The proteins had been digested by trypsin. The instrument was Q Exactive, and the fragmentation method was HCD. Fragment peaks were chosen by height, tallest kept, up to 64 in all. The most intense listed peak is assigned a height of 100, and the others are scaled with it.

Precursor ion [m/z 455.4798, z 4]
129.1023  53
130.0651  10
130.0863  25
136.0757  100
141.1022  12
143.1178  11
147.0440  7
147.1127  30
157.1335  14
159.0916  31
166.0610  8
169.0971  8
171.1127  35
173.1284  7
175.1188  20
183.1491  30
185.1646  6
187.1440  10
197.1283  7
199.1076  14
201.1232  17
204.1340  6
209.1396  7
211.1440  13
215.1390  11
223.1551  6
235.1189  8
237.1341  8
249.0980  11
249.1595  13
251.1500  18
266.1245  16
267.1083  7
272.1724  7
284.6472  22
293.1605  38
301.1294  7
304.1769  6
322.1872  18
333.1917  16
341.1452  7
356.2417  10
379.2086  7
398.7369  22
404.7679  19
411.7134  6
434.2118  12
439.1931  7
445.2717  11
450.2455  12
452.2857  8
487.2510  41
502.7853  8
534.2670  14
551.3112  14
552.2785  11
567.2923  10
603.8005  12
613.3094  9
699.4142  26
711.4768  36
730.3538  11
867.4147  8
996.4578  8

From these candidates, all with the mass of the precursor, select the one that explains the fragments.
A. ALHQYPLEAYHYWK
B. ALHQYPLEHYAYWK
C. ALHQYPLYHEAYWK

B
Matched ions (b and y): 9 for A, 11 for B and 8 for C.

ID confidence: 99%
Assignments: 147.1127 y1 +K, 333.1917 y2 +W, 567.2923 y4 +AY, 730.3538 y5 +Y, 867.4147 y6 +H, 434.2118 y6++, 996.4578 y7 +E, 603.8005 y9++ +PL, 322.1872 b3 +ALH, 450.2455 b4 +Q, 613.3094 b5 +Y, 129.1023 y1-H2O, 130.0863 y1-NH3, 304.1769 b3-H2O, 157.1335 a2, 379.2086 int. LHQ, 136.0757 imm. Y, 159.0916 imm. W